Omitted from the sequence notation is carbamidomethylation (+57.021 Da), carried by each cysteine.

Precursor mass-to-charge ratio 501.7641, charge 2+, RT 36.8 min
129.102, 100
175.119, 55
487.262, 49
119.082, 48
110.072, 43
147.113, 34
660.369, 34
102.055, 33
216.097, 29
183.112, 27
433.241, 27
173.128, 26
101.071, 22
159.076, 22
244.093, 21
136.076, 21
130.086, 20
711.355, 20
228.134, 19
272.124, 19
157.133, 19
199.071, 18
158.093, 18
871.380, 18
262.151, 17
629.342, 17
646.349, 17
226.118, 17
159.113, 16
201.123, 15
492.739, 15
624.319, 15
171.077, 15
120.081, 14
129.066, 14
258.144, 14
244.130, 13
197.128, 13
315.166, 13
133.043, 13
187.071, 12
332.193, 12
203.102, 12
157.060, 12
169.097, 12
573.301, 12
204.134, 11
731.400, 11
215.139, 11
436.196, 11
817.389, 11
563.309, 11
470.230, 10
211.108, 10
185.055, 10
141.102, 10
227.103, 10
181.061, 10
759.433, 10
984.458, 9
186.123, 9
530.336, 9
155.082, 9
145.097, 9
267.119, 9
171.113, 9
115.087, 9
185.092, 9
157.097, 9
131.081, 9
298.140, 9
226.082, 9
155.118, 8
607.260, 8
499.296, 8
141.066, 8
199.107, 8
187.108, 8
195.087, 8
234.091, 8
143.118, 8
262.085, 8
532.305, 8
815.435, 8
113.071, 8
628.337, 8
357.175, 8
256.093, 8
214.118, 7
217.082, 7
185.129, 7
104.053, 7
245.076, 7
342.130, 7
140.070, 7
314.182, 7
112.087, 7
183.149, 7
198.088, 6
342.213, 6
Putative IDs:
  NELNVTQGK (0.99)
Calculated mass: 1001.5142 Da; Mass error: -0.5 ppm; Explained intensity: 28%; Bond coverage: 7 of 8; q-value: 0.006; Measured neutral mass: 1001.514 Da
Marked peaks:
| m/z | ion |
|---|---|
| 147.11 | y1+ |
| 204.13 | y2+ |
| 332.19 | y3+ |
| 433.24 | y4+ |
| 532.31 | y5+ |
| 646.35 | y6+ |
| 759.43 | y7+ |
| 244.09 | b2+ |
| 357.18 | b3+ |
| 129.10 | y1-H2O+ |
| 130.09 | y1-NH3+ |
| 186.12 | y2-H2O+ |
| 187.11 | y2-NH3+ |
| 314.18 | y3-H2O+ |
| 315.17 | y3-NH3+ |
| 258.14 | y5-NH3++ |
| 628.34 | y6-H2O+ |
| 226.08 | b2-H2O+ |
| 216.10 | a2+ |
| 101.07 | immonium Q |
| 102.06 | immonium E |

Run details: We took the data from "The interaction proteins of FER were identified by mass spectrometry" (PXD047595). Species: Arabidopsis thaliana. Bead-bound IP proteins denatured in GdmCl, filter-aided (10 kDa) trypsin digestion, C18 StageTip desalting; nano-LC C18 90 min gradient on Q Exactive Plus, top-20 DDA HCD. Experimental condition: genotype: FER-GFP transgenic; treatment: FER-GFP pull-down. Cleaved with trypsin. Acquisition details: instrument Q Exactive Plus, fragmentation HCD.